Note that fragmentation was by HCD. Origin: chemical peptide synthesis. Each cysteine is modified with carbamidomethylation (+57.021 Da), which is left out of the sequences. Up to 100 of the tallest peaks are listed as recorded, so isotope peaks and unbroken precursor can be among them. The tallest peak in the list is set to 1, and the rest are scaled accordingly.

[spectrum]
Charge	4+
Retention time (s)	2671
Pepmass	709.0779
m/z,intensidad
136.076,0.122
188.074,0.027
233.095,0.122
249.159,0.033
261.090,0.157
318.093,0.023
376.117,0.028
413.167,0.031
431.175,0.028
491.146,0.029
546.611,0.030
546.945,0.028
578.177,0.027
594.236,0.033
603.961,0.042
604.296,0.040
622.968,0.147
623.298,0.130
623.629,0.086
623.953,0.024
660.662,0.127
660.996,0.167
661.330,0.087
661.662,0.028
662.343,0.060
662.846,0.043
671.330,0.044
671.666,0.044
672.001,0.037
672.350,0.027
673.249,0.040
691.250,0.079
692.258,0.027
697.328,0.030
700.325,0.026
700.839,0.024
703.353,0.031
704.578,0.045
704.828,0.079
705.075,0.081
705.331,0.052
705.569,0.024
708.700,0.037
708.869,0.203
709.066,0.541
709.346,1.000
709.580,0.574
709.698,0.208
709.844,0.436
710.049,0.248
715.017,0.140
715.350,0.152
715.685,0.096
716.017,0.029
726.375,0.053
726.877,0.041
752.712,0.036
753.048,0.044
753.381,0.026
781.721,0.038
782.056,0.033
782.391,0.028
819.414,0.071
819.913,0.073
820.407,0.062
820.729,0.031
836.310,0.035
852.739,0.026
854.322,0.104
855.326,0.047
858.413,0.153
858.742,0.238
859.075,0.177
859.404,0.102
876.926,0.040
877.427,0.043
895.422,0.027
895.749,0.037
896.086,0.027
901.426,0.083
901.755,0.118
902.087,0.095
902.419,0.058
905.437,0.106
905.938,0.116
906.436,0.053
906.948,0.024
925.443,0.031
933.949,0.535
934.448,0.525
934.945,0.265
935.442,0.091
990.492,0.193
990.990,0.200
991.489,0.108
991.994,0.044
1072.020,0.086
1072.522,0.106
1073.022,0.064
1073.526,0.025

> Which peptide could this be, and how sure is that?
MEDDSLYLGGDWQFNHFSKLTSSR 0.99

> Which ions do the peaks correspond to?
y11^2+ = 662.343, y12^2+ = 726.375, y13^2+ = 819.414, y13^3+ = 546.611, y14^2+ = 876.926, y15^2+ = 905.437, y15^3+ = 603.961, y16^2+ = 933.949, y16^3+ = 622.968, y17^2+ = 990.492, y17^3+ = 660.662, y18^2+ = 1072.020, y18^3+ = 715.017, y19^3+ = 752.712, y20^3+ = 781.721, y22^3+ = 858.413, y23^3+ = 901.426, b2 = 261.090, b3 = 376.117, b4 = 491.146, b5 = 578.177, b7 = 854.322, y16-NH3^2+ = 925.443, b6-H2O = 673.249, b7-H2O = 836.310, a2 = 233.095, parent-H2O^4+ = 704.578, parent-NH3^4+ = 704.828, int. DDS = 318.093, int. DDSL = 431.175, imm(Y) = 136.076, y13^3+ 13C = 546.945, y15^3+ 13C = 604.296, y16^3+ 13C = 623.298, y16^3+ 13C2 = 623.629, y17^3+ 13C = 660.996, y17^3+ 13C2 = 661.330, y17^3+ 13C3 = 661.662, y11^2+ 13C = 662.846, parent-NH3^4+ 13C = 705.075, parent-NH3^4+ 13C2 = 705.331, y18^3+ 13C = 715.350, y18^3+ 13C2 = 715.685, y18^3+ 13C3 = 716.017, y12^2+ 13C = 726.877, y19^3+ 13C = 753.048, y19^3+ 13C2 = 753.381, y20^3+ 13C = 782.056, y20^3+ 13C2 = 782.391, y13^2+ 13C = 819.913, b7 13C = 855.326, y22^3+ 13C = 858.742, y22^3+ 13C2 = 859.075, y22^3+ 13C3 = 859.404, y14^2+ 13C = 877.427, y23^3+ 13C = 901.755, y23^3+ 13C2 = 902.087, y23^3+ 13C3 = 902.419, y15^2+ 13C = 905.938, y15^2+ 13C2 = 906.436, y16^2+ 13C = 934.448, y16^2+ 13C2 = 934.945, y16^2+ 13C3 = 935.442, y17^2+ 13C = 990.990, y17^2+ 13C2 = 991.489, y17^2+ 13C3 = 991.994, y18^2+ 13C = 1072.522, y18^2+ 13C2 = 1073.022, y18^2+ 13C3 = 1073.526